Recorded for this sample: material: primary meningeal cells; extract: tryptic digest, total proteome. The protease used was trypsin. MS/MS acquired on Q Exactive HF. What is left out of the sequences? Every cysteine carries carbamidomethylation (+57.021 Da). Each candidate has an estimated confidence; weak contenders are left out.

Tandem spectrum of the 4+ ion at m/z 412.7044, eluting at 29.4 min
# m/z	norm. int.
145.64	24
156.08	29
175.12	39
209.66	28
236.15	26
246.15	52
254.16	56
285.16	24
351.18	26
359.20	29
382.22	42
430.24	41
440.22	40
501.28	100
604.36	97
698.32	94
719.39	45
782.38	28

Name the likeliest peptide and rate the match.
1. RPQGGSDAPSGHAAPSR	0.99

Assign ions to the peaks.
mz,ion
175.12,y1
359.20,y3
430.24,y4
501.28,y5
782.38,y8
440.22,y9(2+)
254.16,b2
382.22,b3
698.32,b7
236.15,b2-18

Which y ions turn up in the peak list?
y1, y3, y4, y5, y8 and y9.